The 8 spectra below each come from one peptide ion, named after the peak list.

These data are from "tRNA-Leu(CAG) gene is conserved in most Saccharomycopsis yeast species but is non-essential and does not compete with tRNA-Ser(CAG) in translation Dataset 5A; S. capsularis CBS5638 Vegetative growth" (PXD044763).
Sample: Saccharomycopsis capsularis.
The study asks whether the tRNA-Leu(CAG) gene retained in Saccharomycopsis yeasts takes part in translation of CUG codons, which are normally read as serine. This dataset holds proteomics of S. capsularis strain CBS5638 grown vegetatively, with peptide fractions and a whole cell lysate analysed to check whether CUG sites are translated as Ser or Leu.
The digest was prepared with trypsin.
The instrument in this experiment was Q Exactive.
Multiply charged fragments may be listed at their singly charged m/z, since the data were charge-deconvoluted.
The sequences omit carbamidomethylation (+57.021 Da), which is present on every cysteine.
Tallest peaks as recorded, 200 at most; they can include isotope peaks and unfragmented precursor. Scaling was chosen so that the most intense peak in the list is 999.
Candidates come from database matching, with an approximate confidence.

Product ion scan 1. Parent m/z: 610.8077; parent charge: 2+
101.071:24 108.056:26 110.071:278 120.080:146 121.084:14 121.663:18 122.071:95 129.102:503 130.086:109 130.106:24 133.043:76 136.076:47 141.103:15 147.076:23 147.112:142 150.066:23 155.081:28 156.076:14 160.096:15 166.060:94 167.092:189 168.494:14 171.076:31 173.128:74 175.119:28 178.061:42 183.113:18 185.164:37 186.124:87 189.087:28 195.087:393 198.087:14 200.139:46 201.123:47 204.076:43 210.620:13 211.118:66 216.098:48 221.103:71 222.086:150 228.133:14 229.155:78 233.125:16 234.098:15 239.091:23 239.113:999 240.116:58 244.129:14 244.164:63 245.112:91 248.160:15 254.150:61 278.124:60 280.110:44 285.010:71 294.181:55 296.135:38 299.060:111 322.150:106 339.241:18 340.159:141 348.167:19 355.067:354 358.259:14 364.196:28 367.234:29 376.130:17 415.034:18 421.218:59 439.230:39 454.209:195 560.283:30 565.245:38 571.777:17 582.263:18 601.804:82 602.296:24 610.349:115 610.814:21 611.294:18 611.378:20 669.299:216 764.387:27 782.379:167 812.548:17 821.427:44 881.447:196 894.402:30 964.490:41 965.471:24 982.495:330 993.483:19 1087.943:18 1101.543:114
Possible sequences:
#1 THTVISQCFK, 0.99
Formula: C53H85N15O16S; Theoretical neutral mass: 1219.6019 Da; Cleavages seen: 9 of 9; Source protein: FACT complex subunit POB3 (DASC09_032720, A0AAV5QN35); Residues: 333-342
Peak annotations:
  147.11 y1
  294.18 y2
  454.21 y3
  582.26 y4
  669.30 y5
  782.38 y6
  881.45 y7
  982.50 y8
  560.28 y9++
  239.11 b2
  340.16 b3
  439.23 b4
  129.10 y1-H2O
  130.09 y1-NH3
  565.25 y4-NH3
  964.49 y8-H2O
  965.47 y8-NH3
  1101.54 y9-H2O
  221.10 b2-H2O
  322.15 b3-H2O
  421.22 b4-H2O
  211.12 a2
  601.80 precursor-H2O++
  602.30 precursor-NH3++
  173.13 int. TV-CO
  183.11 int. TV-H2O
  198.09 int. SQ-H2O
  201.12 int. TV
  216.10 int. SQ
  101.07 imm. Q
  110.07 imm. H
  120.08 imm. F
  133.04 imm. C(cam)
  121.08 imm. F M+1
  130.11 y1-H2O M+1
  240.12 b2 M+1

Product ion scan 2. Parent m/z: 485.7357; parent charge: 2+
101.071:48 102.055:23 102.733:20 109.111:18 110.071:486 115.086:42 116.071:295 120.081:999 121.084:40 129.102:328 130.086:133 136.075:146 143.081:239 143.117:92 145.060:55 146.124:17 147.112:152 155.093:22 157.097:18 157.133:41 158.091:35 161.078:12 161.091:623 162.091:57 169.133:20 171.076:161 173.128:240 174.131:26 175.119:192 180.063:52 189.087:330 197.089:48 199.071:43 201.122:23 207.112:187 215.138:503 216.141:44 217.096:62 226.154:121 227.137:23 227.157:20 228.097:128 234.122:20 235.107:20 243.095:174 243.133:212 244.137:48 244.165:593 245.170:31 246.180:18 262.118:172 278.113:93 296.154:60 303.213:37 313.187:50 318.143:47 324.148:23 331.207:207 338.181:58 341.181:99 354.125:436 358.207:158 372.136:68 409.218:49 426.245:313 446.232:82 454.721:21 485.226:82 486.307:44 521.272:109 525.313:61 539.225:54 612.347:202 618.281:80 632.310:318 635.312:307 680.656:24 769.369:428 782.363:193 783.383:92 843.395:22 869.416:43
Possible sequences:
#1 TSFNYNPK, 0.99
Formula: C44H63N11O14; Theoretical neutral mass: 969.4556 Da; Cleavages seen: 7 of 7; Source protein: Dolichyl-diphosphooligosaccharide--protein glycosyltransferase subunit WBP1 (DASC09_039510, A0AAV5QPI6); Residues: 207-214
Peak annotations:
  147.11 y1
  244.17 y2
  358.21 y3
  521.27 y4
  635.31 y5
  869.42 y7
  189.09 b2
  129.10 y1-H2O
  130.09 y1-NH3
  226.15 y2-H2O
  227.14 y2-NH3
  341.18 y3-NH3
  618.28 y5-NH3
  171.08 b2-H2O
  318.14 b3-H2O
  161.09 a2
  539.23 int. FNYN
  120.08 imm. F
  136.08 imm. Y
  121.08 imm. F M+1
  227.16 y2-H2O M+1
  245.17 y2 M+1

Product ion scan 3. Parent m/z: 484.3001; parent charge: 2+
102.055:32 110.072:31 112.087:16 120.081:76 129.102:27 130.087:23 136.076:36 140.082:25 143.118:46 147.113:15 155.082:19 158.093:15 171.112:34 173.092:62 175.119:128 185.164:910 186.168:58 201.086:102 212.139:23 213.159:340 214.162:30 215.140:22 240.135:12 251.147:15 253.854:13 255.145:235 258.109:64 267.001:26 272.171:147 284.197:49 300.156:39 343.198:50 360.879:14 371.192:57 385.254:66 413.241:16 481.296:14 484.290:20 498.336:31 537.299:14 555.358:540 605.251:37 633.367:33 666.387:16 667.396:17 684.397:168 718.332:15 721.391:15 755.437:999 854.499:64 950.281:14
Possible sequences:
#1 LVAEGIIPR, 0.99
Formula: C44H78N12O12; Theoretical neutral mass: 966.5862 Da; Cleavages seen: 8 of 8; Source protein: Aspartyl protease (DASC09_059010, A0AAV5QUG5); Residues: 285-293
Peak annotations:
  175.12 y1
  272.17 y2
  385.25 y3
  498.34 y4
  555.36 y5
  684.40 y6
  755.44 y7
  854.50 y8
  213.16 b2
  284.20 b3
  413.24 b4
  158.09 y1-NH3
  255.15 y2-NH3
  666.39 y6-H2O
  185.16 a2
  143.12 int. VA-CO
  171.11 int. VA
  173.09 int. AE-CO
  201.09 int. AE
  258.11 int. AEG
  300.16 int. VAE
  371.19 int. AEGI
  102.06 imm. E
  112.09 imm. R-NH3
  186.17 a2 M+1
  214.16 b2 M+1

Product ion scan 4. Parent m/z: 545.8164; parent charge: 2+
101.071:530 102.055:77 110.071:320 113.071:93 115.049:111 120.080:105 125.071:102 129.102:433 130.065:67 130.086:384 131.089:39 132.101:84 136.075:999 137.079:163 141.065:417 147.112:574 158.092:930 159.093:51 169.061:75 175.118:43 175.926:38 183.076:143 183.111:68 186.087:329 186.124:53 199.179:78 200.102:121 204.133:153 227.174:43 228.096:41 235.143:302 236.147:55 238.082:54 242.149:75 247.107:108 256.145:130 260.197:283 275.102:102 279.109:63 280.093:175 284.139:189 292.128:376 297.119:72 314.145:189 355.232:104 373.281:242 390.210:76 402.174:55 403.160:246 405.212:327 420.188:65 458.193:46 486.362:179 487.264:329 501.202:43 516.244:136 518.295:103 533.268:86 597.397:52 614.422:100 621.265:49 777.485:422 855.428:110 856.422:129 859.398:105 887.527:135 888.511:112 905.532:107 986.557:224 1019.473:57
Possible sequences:
#1 NAQYQLLIK, 0.99
Formula: C50H83N13O14; Theoretical neutral mass: 1089.6182 Da; Cleavages seen: 7 of 8; Source protein: Proteasome regulatory particle lid subunit (DASC09_014680, A0AAV5QH15); Residues: 375-383
Peak annotations:
  147.11 y1
  260.20 y2
  373.28 y3
  486.36 y4
  614.42 y5
  777.49 y6
  186.09 b2
  314.15 b3
  129.10 y1-H2O
  130.09 y1-NH3
  597.40 y5-NH3
  888.51 y7-NH3
  169.06 b2-NH3
  297.12 b3-NH3
  158.09 a2
  199.18 int. LL-CO
  200.10 int. AQ
  227.17 int. LL
  242.15 int. QL
  292.13 int. QY
  355.23 int. QLL
  405.21 int. YQL
  420.19 int. QYQ
  518.30 int. YQLL
  533.27 int. QYQL
  101.07 imm. Q
  136.08 imm. Y
  131.09 y1-NH3 M+1
  137.08 imm. Y M+1

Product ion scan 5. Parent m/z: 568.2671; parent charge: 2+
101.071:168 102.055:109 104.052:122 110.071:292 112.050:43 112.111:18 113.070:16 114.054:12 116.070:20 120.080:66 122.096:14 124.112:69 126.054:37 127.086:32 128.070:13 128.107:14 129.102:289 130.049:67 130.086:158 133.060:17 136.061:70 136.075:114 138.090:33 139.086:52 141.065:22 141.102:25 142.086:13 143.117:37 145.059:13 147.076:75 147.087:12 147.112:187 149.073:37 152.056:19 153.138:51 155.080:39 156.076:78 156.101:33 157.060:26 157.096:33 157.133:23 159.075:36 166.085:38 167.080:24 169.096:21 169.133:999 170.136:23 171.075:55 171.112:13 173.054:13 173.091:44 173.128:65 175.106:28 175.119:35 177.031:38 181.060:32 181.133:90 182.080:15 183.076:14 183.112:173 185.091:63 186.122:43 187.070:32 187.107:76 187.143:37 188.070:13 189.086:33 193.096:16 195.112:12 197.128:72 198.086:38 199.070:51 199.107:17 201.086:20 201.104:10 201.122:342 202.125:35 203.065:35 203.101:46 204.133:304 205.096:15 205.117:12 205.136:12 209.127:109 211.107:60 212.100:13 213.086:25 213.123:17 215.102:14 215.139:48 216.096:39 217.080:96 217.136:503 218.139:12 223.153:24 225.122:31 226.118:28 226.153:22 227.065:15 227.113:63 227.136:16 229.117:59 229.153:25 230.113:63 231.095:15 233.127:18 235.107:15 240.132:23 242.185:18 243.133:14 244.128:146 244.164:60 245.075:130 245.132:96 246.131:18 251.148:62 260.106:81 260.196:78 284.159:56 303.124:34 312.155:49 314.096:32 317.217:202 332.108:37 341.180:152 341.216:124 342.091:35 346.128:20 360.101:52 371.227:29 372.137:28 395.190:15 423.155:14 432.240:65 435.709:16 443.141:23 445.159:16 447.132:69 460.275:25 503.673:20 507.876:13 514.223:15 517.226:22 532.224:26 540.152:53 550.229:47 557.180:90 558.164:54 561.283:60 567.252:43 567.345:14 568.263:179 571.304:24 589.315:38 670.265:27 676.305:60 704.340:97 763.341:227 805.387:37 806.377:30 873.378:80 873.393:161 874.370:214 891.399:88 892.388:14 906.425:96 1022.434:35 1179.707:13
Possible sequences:
#1 LMQSDEDIGK, 0.99
Formula: C46H78N12O19S; Theoretical neutral mass: 1134.5227 Da; Cleavages seen: 9 of 9; Source protein: Negative cofactor 2 transcription regulator complex subunit (DASC09_027830, A0AAV5QMS0); Residues: 27-36
Peak annotations:
  147.11 y1
  204.13 y2
  317.22 y3
  432.24 y4
  561.28 y5
  676.31 y6
  763.34 y7
  891.40 y8
  1022.43 y9
  129.10 y1-H2O
  130.09 y1-NH3
  186.12 y2-H2O
  187.11 y2-NH3
  873.39 y8-H2O
  874.37 y8-NH3
  217.14 a2
  568.26 precursor++
  314.10 int. SDE-H2O
  332.11 int. SDE
  342.09 int. DED-H2O
  360.10 int. DED
  447.13 int. SDED
  101.07 imm. Q
  102.06 imm. E
  104.05 imm. M
  205.14 y2 M+1
  218.14 a2 M+1

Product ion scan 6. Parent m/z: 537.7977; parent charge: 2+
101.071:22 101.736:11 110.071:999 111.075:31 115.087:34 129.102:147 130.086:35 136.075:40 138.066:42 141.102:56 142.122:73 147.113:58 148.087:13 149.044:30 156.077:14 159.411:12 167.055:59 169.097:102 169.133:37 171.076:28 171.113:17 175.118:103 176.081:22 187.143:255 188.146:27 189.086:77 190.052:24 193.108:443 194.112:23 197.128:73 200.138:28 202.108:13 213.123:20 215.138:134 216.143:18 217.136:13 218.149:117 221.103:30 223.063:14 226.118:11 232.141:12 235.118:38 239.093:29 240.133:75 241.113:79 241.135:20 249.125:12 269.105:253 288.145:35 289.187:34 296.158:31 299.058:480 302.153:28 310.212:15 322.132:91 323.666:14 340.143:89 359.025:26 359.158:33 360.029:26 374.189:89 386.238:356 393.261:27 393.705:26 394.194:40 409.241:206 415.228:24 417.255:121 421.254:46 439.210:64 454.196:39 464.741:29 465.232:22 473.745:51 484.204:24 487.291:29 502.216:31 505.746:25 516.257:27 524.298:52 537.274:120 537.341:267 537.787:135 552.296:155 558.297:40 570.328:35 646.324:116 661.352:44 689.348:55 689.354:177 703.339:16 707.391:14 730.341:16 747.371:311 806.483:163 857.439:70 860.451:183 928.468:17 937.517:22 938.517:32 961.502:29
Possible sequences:
#1 HMAVLHPAAK, 0.99
Formula: C48H79N15O11S; Theoretical neutral mass: 1073.5804 Da; Cleavages seen: 9 of 9; Source protein: T-complex protein 1 subunit delta (DASC09_012760, A0AAV5QGW1); Residues: 73-82
Peak annotations:
  147.11 y1
  218.15 y2
  289.19 y3
  386.24 y4
  806.48 y8
  937.52 y9
  269.11 b2
  340.14 b3
  439.21 b4
  552.30 b5
  689.35 b6
  393.71 b7++
  857.44 b8
  928.47 b9
  464.74 b9++
  129.10 y1-H2O
  130.09 y1-NH3
  200.14 y2-H2O
  322.13 b3-H2O
  241.11 a2
  524.30 a5
  661.35 a6
  240.13 int. PAA
  302.15 int. MAV
  421.25 int. AVLH
  110.07 imm. H
  111.08 imm. H M+1
  241.14 int. PAA M+1

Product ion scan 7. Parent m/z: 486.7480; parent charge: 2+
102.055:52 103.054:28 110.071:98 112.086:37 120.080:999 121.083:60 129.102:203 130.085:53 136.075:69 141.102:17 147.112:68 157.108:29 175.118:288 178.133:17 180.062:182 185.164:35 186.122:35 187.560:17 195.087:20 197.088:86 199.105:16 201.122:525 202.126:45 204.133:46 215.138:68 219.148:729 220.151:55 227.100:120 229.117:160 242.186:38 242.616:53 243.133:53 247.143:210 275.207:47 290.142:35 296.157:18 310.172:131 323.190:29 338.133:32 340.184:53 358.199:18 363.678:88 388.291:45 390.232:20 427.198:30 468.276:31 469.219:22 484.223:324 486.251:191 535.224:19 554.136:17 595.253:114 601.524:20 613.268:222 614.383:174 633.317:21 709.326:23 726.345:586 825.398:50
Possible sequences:
#1 FVLEGHDR, 0.99
Formula: C43H65N13O13; Theoretical neutral mass: 971.4825 Da; Cleavages seen: 6 of 7; Source protein: Coatomer subunit alpha (DASC09_006760, A0AAV5QF46); Residues: 211-218
Peak annotations:
  175.12 y1
  290.14 y2
  427.20 y3
  484.22 y4
  242.62 y4++
  613.27 y5
  726.35 y6
  363.68 y6++
  247.14 b2
  157.11 y1-H2O
  595.25 y5-H2O
  709.33 y6-NH3
  219.15 a2
  195.09 int. GH
  215.14 int. LE-CO
  243.13 int. LE
  102.06 imm. E
  110.07 imm. H
  112.09 imm. R-NH3
  120.08 imm. F
  121.08 imm. F M+1
  220.15 a2 M+1

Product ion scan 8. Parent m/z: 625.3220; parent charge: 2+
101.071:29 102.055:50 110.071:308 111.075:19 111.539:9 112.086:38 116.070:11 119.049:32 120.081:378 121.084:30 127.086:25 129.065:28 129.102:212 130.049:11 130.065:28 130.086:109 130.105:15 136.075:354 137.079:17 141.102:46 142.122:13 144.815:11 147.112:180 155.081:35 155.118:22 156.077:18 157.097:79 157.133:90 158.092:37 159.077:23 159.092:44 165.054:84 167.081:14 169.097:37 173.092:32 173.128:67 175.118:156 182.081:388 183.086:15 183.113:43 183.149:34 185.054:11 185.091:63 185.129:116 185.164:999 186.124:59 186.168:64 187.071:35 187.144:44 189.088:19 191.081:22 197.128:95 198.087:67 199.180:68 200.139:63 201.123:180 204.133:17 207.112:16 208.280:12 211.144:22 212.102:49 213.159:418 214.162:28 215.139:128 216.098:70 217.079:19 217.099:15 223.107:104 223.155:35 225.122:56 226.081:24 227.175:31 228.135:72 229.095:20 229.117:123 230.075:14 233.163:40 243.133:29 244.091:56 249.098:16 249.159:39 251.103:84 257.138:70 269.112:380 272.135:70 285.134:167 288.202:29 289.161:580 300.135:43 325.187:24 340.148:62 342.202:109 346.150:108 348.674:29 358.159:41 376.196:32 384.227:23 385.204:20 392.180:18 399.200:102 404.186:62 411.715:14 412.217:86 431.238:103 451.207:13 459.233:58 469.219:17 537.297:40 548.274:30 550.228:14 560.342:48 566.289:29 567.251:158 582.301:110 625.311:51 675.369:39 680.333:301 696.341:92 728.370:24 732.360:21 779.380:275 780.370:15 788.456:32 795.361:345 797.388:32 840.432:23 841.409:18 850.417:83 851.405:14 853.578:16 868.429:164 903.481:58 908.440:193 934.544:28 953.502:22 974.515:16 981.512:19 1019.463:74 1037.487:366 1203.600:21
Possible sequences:
#1 LVELDLYDNR, 0.99
Formula: C55H88N14O19; Theoretical neutral mass: 1248.6350 Da; Cleavages seen: 8 of 9; Source protein: Type 1 protein phosphatase-activating protein (DASC09_042630, A0AAV5QQ71); Residues: 138-147
Peak annotations:
  175.12 y1
  289.16 y2
  404.19 y3
  567.25 y4
  680.33 y5
  795.36 y6
  908.44 y7
  1037.49 y8
  213.16 b2
  342.20 b3
  158.09 y1-NH3
  272.14 y2-NH3
  550.23 y4-NH3
  185.16 a2
  340.15 int. ELD-H2O
  358.16 int. ELD
  392.18 int. DLY
  102.06 imm. E
  112.09 imm. R-NH3
  136.08 imm. Y
  137.08 imm. Y M+1
  186.17 a2 M+1
  214.16 b2 M+1